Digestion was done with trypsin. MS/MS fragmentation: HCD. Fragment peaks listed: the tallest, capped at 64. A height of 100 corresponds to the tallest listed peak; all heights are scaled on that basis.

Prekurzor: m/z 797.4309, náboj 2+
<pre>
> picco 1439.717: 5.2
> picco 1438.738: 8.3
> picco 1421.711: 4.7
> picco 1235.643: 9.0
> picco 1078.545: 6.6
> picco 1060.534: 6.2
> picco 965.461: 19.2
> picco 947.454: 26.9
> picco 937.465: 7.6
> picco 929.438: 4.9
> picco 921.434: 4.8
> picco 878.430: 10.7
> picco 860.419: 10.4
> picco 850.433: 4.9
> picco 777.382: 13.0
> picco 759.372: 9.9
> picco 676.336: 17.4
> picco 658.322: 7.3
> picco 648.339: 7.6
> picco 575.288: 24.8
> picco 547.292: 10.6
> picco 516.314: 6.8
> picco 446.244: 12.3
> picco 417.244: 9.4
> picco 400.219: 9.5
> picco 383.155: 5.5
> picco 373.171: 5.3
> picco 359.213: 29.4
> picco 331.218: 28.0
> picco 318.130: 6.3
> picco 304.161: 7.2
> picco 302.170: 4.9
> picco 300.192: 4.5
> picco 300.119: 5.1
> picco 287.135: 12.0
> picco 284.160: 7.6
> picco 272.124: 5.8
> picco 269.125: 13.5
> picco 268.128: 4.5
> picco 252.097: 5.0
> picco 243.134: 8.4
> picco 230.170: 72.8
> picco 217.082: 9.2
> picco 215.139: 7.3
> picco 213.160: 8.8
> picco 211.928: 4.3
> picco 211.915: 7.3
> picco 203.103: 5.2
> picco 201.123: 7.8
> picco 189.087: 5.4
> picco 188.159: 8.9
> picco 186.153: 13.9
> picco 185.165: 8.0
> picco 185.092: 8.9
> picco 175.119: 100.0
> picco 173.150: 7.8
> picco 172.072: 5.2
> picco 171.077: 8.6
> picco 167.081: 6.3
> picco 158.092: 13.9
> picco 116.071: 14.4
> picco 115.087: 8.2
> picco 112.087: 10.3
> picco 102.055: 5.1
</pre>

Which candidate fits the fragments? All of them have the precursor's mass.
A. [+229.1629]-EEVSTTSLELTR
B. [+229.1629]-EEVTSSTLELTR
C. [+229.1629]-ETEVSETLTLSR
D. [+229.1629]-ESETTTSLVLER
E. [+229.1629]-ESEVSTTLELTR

Result: D, [+229.1629]-ESETTTSLVLER. Count the b and y ions that match: 3 for A, 3 for B, 3 for C, 13 for D and 6 for E.

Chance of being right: 99%
Annotation:
175.12 → y1
230.17 → tag ion
359.21 → b1
331.22 → a1
947.45 → b7-H2O
575.29 → b3
965.46 → b7
676.34 → b4
158.09 → y1-NH3
777.38 → b5
446.24 → b2
287.14 → y2-NH3
878.43 → b6
547.29 → a3
860.42 → b6-H2O
112.09 → imm. R-NH3
759.37 → b5-H2O
400.22 → y3-NH3
417.24 → y3
217.08 → int SE
1235.64 → y11
185.09 → int TT-H2O
213.16 → int LV
171.08 → int TS-H2O
243.13 → int LE
185.17 → int LV-CO
201.12 → int SL
937.47 → a7
648.34 → a4
284.16 → int TSL-H2O
215.14 → int LE-CO
658.32 → b4-H2O
304.16 → y2
516.31 → y4
1078.55 → b8
318.13 → int SET
1060.53 → b8-H2O
189.09 → int TS
203.10 → int TT
102.06 → imm. E
300.12 → int SET-H2O
850.43 → a6
302.17 → int TSL
300.19 → int SLV